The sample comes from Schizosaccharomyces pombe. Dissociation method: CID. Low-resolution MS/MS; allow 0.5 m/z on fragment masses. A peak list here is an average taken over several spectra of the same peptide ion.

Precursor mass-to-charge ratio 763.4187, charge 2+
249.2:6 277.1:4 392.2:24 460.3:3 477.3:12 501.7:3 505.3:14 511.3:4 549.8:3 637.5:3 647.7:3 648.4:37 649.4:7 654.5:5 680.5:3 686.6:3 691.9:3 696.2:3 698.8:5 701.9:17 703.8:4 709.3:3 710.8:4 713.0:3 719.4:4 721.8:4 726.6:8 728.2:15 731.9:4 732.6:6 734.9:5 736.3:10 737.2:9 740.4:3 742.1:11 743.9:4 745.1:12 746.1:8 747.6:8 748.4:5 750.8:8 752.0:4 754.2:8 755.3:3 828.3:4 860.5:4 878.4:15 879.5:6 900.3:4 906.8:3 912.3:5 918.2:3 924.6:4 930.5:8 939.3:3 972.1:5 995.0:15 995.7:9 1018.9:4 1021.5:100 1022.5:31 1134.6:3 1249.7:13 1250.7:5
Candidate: YIDLPYIPGSFIK
Confidence: 0.90
Intensity explained: 53%; Bond coverage: 5 of 12; Taxon: Schizosaccharomyces pombe; Residues whose order the peaks leave open: Y1-I2, Y6-I7, P8-K13
Peak assignments: 249.2 -> a2; 277.1 -> b2; 392.2 -> b3; 477.3 -> a4 or y4-NH3; 505.3 -> b4; 511.3 -> y9++; 648.4 -> y6; 649.4 -> y6 M+1; 754.2 -> precursor-H2O++; 860.5 -> b7-H2O; 878.4 -> b7; 879.5 -> b7 M+1; 924.6 -> y8; 1021.5 -> y9; 1022.5 -> y9 M+1; 1134.6 -> y10; 1249.7 -> y11; 1250.7 -> y11 M+1